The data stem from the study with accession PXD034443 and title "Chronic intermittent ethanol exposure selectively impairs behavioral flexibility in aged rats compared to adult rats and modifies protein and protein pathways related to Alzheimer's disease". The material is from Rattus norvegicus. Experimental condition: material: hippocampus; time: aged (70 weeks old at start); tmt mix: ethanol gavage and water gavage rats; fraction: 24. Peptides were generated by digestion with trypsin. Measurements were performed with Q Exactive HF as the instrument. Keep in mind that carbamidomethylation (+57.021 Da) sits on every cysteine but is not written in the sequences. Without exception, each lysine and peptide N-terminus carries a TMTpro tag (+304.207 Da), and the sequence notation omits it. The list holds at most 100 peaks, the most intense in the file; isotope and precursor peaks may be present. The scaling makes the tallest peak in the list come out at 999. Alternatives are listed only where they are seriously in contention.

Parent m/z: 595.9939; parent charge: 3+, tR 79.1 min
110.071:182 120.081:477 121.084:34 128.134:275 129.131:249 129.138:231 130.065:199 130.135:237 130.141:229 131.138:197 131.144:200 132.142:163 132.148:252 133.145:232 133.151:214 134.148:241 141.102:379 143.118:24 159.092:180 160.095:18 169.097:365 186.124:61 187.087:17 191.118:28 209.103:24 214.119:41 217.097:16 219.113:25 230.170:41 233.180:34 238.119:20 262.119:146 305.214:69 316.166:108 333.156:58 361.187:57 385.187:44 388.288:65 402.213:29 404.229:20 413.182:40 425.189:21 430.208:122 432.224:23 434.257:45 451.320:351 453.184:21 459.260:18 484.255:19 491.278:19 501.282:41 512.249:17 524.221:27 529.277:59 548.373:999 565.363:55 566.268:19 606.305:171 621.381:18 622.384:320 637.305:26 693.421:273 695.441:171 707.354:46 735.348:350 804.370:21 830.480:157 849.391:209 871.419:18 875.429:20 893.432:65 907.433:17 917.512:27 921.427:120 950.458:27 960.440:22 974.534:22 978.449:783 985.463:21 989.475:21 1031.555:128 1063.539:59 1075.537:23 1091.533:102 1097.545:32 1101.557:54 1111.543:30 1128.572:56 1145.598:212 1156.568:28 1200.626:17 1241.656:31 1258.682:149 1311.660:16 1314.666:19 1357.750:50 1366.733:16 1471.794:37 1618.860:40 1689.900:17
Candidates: {"EGDEWGIFPK": "high"}
Mods: only the fixed ones
Molecular formula: C71[13C]14H126N14[15N]4O23
Calculated mass: 1784.9594 Da
Precursor error: +0.2 ppm
Explained intensity: 60%
Backbone bonds with an ion: 9 of 9
Order taken from the database: none
Interpreted peaks: immonium F (120.08) | immonium F isotope (121.08) | reporter (128.13) | reporter (129.13) | reporter (129.14) | reporter (130.14) | reporter (130.14) | reporter (131.14) | reporter (131.14) | reporter (132.14) | reporter (132.15) | reporter (133.15) | reporter (133.15) | reporter (134.15) | immonium W (159.09) | immonium W isotope (160.10) | tag ion (305.21) | b1 (434.26) | y1 (451.32) | b2 (491.28) | y2 (548.37) | b3 (606.31) | y3 (695.44) | a4 (707.35) | b4 (735.35) | a5 (893.43) | b5 (921.43) | a6 (950.46) | b6-H2O (960.44) | b6 (978.45) | a7 (1063.54) | b7 (1091.53)